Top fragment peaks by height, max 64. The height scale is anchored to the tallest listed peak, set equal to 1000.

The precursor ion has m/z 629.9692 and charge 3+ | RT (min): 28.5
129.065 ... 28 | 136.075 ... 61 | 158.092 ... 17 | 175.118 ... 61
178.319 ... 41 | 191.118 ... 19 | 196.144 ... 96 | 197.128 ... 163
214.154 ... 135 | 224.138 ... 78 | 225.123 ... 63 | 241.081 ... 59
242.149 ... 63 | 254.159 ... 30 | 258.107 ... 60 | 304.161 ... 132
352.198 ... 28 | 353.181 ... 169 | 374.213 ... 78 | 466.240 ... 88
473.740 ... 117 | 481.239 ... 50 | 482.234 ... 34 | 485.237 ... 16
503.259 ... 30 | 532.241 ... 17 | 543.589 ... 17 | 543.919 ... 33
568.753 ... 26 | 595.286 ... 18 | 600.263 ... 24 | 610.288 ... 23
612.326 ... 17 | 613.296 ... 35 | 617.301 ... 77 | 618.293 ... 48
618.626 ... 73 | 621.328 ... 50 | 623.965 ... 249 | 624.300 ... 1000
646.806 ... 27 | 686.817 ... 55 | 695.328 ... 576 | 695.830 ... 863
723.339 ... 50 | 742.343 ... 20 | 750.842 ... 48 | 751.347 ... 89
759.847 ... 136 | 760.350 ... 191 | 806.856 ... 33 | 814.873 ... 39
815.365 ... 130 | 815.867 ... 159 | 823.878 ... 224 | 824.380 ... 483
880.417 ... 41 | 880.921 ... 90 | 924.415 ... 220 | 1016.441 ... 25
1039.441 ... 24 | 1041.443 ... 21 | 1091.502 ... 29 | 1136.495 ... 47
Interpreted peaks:
175.118 y1 +R
374.213 y3 +AQ
503.259 y4 +E
617.301 y5 +N
924.415 y8 +GSY
1039.441 y9 +D
1136.495 y10 +P
568.753 y10 2+
646.806 y11 2+ +R
695.328 y12 2+ +P
759.847 y13 2+ +E
823.878 y14 2+ +Q
880.417 y15 2+ +L
242.149 b2 +QL
158.092 y1-NH3
600.263 y5-NH3
686.817 y12-NH3 2+
750.842 y13-H2O 2+
751.347 y13-NH3 2+
814.873 y14-H2O 2+
815.365 y14-NH3 2+
224.138 b2-H2O
225.123 b2-NH3
352.198 b3-H2O
353.181 b3-NH3
481.239 b4-H2O
473.740 b8-H2O 2+
1091.502 b10-NH3
214.154 a2
623.965 precursor-H2O 3+
624.300 precursor-NH3 3+
254.159 internal PR
258.107 internal QE
466.240 internal PRPD
136.075 imm(Y)
695.830 y12 2+ isotope
760.350 y13 2+ isotope
815.867 y14-NH3 2+ isotope
Best candidate: QLQEPRPDGSYNEAQR
Chance of being right: 99%
Close rivals: none found
Mods: none
Elemental formula: C78H122N26O29
Monoisotopic mass: 1886.8871 Da
Precursor error: -0.7 ppm
Intensity explained: 77%
Bonds covered: 12 of 15
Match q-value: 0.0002
Protein: BY PROTMAP: gi|472581425|gb|EMS19164.1| COBW domain containing protein 2 [Rhodosporidium toruloides NP11] gi|647395387|emb|CDR36760.1| RHTO0S02e06502g1_1 [Rhodosporidium toruloides] (FGENESH: predicted gene_8.292, A0A0K3CN17)
Location: 168-183
Protein's organism: Rhodotorula toruloides
Measured neutral mass: 1886.886 Da
Order taken from the database: G9-Y11, A14-Q15

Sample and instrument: Organisms in this study: Yarrowia lipolytica and Rhodotorula toruloides. The study tests whether lipid accumulation in nitrogen- or phosphorus-limited oleaginous yeasts comes from higher lipid biosynthetic flux or from less dilution by growth, using 13C-glucose tracing and quantitative proteomics in Rhodotorula toruloides and Yarrowia lipolytica. These runs are label-free, absolute-quantification proteomics of R. toruloides lysate spiked with the UPS2 standard and fractionated by reverse-phase HPLC. Recorded for this sample: strain: IFO0880; material: cells; method: label-free data-dependent acquisition, Orbitrap Fusion Lumos. Digest: trypsin. Dissociation method: HCD.